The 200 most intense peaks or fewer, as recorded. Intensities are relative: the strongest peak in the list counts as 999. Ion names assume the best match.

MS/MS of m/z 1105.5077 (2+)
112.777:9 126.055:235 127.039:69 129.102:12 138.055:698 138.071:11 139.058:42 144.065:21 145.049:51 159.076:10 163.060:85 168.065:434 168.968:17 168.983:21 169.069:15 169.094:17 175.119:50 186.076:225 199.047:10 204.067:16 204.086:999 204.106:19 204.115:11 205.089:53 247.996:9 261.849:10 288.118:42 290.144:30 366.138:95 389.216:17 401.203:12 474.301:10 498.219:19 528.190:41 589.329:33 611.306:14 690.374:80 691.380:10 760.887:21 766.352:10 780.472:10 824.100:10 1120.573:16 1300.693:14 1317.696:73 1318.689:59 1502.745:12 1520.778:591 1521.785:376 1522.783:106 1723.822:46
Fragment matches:
m/z 175.12: y1
m/z 290.14: y2
m/z 389.22: y3
m/z 589.33: y5
m/z 690.37: y6
m/z 159.08: b2
m/z 288.12: b3
m/z 401.20: b4
m/z 498.22: b5-NH3
m/z 611.31: b6-NH3
m/z 138.06: ox HexNAc fragment
m/z 144.07: ox HexNAc fragment
m/z 168.07: ox HexNAc-2H2O
m/z 186.08: ox HexNAc-H2O
m/z 204.09: ox HexNAc
m/z 366.14: ox HexHexNAc
m/z 528.19: ox Hex2HexNAc
m/z 760.89: Y1 2+
m/z 1317.70: Y0
m/z 1520.78: Y1
m/z 139.06: ox HexNAc fragment M+1
m/z 169.07: ox HexNAc-2H2O M+1
m/z 205.09: ox HexNAc M+1
m/z 691.38: y6 M+1
m/z 1318.69: Y0 M+1
m/z 1521.79: Y1 M+1
m/z 1522.78: Y1 M+2
Proposed sequence: TGEIN[+892.3172]ITSIVDR (confidence 0.90)
Bonds covered: 8 of 11
Source protein: Desmoglein-1 (DSG1, Q02413)
Taxon: Homo sapiens
Order taken from the database: T1-G2, N5-I6, S8-I9

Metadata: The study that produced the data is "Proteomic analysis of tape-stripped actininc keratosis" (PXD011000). The biological material was derived from Homo sapiens. Experimental condition: material: tape-stripped skin stratum corneum; clinical group: normal skin. The proteins had been digested by trypsin. MS/MS on Q Exactive, fragmentation by HCD.